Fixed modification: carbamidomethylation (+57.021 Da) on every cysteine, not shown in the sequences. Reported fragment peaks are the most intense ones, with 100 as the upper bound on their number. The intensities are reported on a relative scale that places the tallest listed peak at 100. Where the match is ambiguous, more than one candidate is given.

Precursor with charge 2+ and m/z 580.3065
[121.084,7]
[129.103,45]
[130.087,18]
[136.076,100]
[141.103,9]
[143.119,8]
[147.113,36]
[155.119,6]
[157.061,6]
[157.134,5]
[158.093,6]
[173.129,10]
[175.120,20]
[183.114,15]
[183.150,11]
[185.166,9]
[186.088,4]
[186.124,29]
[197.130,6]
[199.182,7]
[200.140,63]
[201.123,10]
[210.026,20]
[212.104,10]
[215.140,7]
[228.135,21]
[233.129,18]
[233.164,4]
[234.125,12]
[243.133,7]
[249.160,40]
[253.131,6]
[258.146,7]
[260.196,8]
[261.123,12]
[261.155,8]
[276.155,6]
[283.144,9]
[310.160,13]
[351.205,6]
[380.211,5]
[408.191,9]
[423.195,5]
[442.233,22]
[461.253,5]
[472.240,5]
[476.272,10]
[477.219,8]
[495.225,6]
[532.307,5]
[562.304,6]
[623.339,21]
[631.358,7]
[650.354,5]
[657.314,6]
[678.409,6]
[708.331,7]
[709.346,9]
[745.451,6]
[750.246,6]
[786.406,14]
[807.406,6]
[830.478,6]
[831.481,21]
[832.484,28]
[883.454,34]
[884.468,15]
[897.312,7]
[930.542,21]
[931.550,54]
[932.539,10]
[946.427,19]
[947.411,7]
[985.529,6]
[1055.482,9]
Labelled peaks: 129.10 = y1-H2O; 130.09 = y1-NH3; 136.08 = imm. Y; 147.11 = y1; 249.16 = a2; 258.15 = y2-H2O; 276.16 = y2; 408.19 = int PYF; 442.23 = y7^2+; 476.27 = y4; 495.23 = int PYFS; 623.34 = y5; 786.41 = y6; 883.45 = y7; 884.47 = b7
Best candidate: IYPYFSIEK
Confidence: 99%
Intensity explained: 36% | Bond coverage: 6 of 8 | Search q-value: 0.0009

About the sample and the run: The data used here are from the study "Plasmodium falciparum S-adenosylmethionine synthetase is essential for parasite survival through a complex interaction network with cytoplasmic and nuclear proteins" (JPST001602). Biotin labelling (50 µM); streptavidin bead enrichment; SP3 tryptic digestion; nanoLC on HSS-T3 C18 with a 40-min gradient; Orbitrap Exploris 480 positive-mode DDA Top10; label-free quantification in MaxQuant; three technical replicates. Sample conditions: organism: Plasmodium falciparum; strain: NF54; extract: streptavidin pull-down of biotinylated proteins; method: nanoLC-MS/MS Orbitrap Exploris 480 DDA positive mode. Proteolytic enzyme: trypsin. Dissociation method: HCD.